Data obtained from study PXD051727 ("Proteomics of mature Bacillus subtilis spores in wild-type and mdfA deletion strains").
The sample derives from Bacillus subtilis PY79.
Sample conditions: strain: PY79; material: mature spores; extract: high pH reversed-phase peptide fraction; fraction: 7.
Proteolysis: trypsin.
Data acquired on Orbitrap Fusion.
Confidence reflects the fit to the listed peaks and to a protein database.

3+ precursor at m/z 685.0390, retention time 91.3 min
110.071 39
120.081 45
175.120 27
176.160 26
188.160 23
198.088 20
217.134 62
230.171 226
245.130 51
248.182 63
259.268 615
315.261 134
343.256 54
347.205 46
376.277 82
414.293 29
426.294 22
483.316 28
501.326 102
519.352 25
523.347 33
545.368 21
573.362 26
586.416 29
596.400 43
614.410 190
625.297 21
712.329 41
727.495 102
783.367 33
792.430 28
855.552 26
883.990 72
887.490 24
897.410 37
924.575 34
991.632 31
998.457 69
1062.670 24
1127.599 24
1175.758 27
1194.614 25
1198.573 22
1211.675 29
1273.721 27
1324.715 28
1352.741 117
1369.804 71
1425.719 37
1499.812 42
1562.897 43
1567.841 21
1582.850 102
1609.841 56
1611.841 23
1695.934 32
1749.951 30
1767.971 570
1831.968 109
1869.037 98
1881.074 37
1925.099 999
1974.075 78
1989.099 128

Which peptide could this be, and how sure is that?
[TMT6plex]-AISIIQSLTNASYDTAR (confidence 0.98)

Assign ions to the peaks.
- 175.120: y1
- 230.171: whole tag
- 347.205: y3
- 414.293: b2
- 483.316: b3-H2O
- 501.326: b3
- 586.416: a4
- 596.400: b4-H2O
- 614.410: b4
- 625.297: y5
- 712.329: y6
- 727.495: b5
- 783.367: y7
- 855.552: b6
- 897.410: y8
- 924.575: b7-H2O
- 998.457: y9
- 1198.573: y11

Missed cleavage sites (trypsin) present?
It has none.

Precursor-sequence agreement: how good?
Calculation gives m/z 685.0424, hence an error of -5.0 ppm.